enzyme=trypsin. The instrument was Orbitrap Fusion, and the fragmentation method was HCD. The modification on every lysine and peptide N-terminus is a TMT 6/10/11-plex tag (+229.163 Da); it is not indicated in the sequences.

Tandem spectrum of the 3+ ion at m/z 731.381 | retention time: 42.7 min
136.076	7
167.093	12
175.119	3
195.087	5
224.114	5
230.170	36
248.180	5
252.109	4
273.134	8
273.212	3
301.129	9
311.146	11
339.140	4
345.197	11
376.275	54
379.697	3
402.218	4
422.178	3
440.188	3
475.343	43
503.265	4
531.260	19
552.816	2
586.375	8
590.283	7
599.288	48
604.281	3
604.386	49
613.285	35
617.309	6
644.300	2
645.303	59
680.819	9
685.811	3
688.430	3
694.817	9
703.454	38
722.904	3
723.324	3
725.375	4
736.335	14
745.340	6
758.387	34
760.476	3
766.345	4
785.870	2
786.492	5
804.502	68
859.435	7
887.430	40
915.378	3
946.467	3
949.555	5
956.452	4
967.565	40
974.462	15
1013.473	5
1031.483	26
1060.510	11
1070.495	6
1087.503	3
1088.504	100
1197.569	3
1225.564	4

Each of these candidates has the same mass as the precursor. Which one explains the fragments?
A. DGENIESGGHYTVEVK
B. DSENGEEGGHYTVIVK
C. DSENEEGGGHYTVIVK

The answer is DGENIESGGHYTVEVK, option A. Matched ions (b and y): 20 for A, 3 for B and 3 for C.

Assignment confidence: high
Assigned peaks: b9 1088.504, y5 804.502, b4 645.303, y1 376.275, y3 604.386, y2 475.343, b6 887.430, y6 967.565, y4 703.454, whole tag 230.170, b10 2+ 613.285, b5 758.387, b8 1031.483, b3 531.260, b7 974.462, b12-H2O 2+ 736.335, int GH-CO 167.093, a9 1060.510, b1 345.197, b11 2+ 694.817, int HY 301.129, int HY-CO 273.134, y3-H2O 586.375, a6 859.435, imm(Y) 136.076, a4 617.309, b12 2+ 745.340, b9-H2O 1070.495, b8-H2O 1013.473, y6-H2O 949.555, int GH 195.087, y5-H2O 786.492, int SGGH 339.140, b7-H2O 956.452, precursor-H2O 3+ 725.375, b2 402.218, a3 503.265, int GGH 252.109, b10 1225.564, b10-H2O 2+ 604.281, a10 1197.569, a7 946.467, b11-H2O 2+ 685.811, y7 2+ 552.816, b13-H2O 2+ 785.870